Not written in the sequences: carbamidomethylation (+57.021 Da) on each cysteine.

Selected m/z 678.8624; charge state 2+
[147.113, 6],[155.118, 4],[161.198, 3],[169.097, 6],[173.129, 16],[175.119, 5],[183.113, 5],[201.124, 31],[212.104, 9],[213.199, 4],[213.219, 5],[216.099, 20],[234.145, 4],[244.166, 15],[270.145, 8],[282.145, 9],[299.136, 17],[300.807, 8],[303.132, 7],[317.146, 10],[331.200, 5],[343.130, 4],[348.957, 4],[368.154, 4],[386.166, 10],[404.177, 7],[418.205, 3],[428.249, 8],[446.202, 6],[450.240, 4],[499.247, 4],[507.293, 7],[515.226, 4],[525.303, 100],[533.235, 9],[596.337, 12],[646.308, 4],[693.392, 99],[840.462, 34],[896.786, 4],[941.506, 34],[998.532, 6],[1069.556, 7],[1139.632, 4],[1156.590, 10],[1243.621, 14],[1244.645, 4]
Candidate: ISSQTFPAPPSPK, 0.99
Modifications: none
Formula: C62H97N15O19
Calculated mass: 1355.7085 Da
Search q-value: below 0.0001
Protein's organism: Rattus norvegicus
Stretches of unproven order: none
Peak assignments: y1 (147.113); y2 (244.166); y3 (331.200); y4 (428.249); y5 (525.303); y6 (596.337); y7 (693.392); y8 (840.462); y9 (941.506); y10 (1069.556); y11 (1156.590); y12 (1243.621); b2 (201.124); y5-H2O (507.293); b2-H2O (183.113); b3-H2O (270.145); b5-H2O (499.247); b6-H2O (646.308); a2 (173.129); int(PA) (169.097); int(SQ) (216.099); int(PPS) (282.145); int(SQT-H2O) (299.136); int(SSQ) (303.132); int(SQT) (317.146); int(SSQT) (404.177)

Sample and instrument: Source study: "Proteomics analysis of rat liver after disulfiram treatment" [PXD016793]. The analysed material came from Rattus norvegicus. Sample conditions: strain: Sprague-Dawley; material: liver; treatment: none (standard diet alone); dose: 0 mg/kg body weight; medium: standard diet; time: 12 weeks. Digestion of the proteins employed trypsin. Instrument: Q Exactive (fragmentation by HCD).